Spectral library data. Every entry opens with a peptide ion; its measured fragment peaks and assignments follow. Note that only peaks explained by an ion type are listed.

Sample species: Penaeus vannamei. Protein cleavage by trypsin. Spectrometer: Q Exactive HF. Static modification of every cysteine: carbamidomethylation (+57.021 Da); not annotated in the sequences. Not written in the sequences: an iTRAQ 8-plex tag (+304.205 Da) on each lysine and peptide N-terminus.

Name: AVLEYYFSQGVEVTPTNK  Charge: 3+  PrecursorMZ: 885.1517
<peaks>
136.076; 60 (imm(Y))
273.119; 14 (internal SQG)
376.245; 100 (b1+)
382.231; 18 (y4++)
451.316; 39 (y1+)
475.314; 39 (b2+)
565.363; 19 (y2+)
588.404; 22 (b3+)
717.445; 51 (b4+)
763.460; 83 (y4+)
864.513; 36 (y5+)
880.505; 51 (b5+)
1043.566; 46 (b6+)
1190.646; 19 (b7+)
1463.781; 14 (y11+)
</peaks>
ID confidence: secure

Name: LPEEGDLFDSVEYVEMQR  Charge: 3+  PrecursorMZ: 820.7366
<peaks>
102.055; 4 (imm(E))
136.075; 12 (imm(Y))
159.113; 4 (internal SV-CO)
175.118; 22 (y1+)
187.107; 4 (internal SV)
201.122; 5 (internal DL-CO)
203.065; 5 (internal DS)
227.101; 6 (internal PE)
229.117; 7 (internal DL)
263.101; 4 (internal FD)
286.149; 5 (y2-NH3+)
303.174; 6 (y2+)
305.209; 20 (tag ion)
356.143; 5 (internal PEE)
390.299; 10 (a1+)
418.293; 100 (b1+)
434.216; 16 (y3+)
528.190; 18 (internal PEEGD)
563.257; 21 (y4+)
641.276; 4 (internal PEEGDL)
644.389; 6 (b3+)
662.326; 20 (y5+)
773.425; 4 (b4+)
825.392; 28 (y6+)
936.429; 4 (y7-H2O+)
945.480; 35 (b6+)
954.434; 38 (y7+)
1053.505; 9 (y8+)
1058.563; 18 (b7+)
1140.528; 11 (y9+)
1255.561; 10 (y10+)
1389.673; 5 (b10-H2O+)
1402.626; 5 (y11+)
</peaks>
ID confidence: secure

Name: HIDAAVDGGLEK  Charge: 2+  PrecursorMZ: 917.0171
<peaks>
110.072; 16 (imm(H))
305.211; 33 (tag ion)
414.275; 40 (a1+)
442.271; 100 (b1+)
451.316; 62 (y1+)
527.359; 13 (a2+)
555.358; 20 (b2+)
570.799; 6 (b9++)
580.356; 10 (y2+)
670.382; 50 (b3+)
693.447; 6 (y3+)
741.423; 21 (b4+)
784.463; 7 (a5+)
807.490; 39 (y5+)
812.466; 23 (b5+)
911.523; 9 (b6+)
922.512; 15 (y6+)
1021.588; 8 (y7+)
1026.562; 23 (b7+)
1083.570; 5 (b8+)
1140.612; 10 (b9+)
1163.654; 15 (y9+)
1278.698; 11 (y10+)
1391.772; 10 (y11+)
</peaks>
ID confidence: secure

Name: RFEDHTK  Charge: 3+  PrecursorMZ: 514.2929
<peaks>
110.071; 27 (imm(H))
305.209; 12 (tag ion)
336.207; 5 (y3-H2O++)
369.213; 8 (b3++)
426.727; 100 (b4++)
451.315; 35 (y1+)
486.742; 5 (b5-NH3++)
495.257; 16 (b5++)
508.288; 25 (prec-H2O+++)
508.622; 28 (prec-NH3+++)
535.339; 5 (y2-NH3+)
545.778; 5 (b6++)
552.365; 17 (y2+)
689.427; 14 (y3+)
835.421; 5 (b4-NH3+)
852.447; 18 (b4+)
</peaks>
ID confidence: probable

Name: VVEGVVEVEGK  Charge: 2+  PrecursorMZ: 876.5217
<peaks>
229.118; 4 (internal VE)
286.139; 3 (internal VEG)
305.209; 28 (tag ion)
328.185; 3 (internal VVE)
376.284; 16 (a1+)
385.210; 5 (internal VEGV)
404.278; 100 (b1+)
451.315; 14 (y1+)
475.352; 4 (a2+)
503.346; 31 (b2+)
508.336; 29 (y2+)
619.367; 3 (y3-H2O+)
632.390; 24 (b3+)
637.381; 14 (y3+)
689.409; 20 (b4+)
736.449; 12 (y4+)
760.481; 7 (a5+)
788.477; 29 (b5+)
865.492; 7 (y5+)
868.016; 3 (prec-NH3++)
887.547; 16 (b6+)
964.568; 10 (y6+)
1016.590; 17 (b7+)
1115.643; 7 (b8+)
1120.645; 9 (y8+)
1244.712; 6 (b9+)
1249.704; 9 (y9+)
1348.756; 14 (y10+)
</peaks>
ID confidence: secure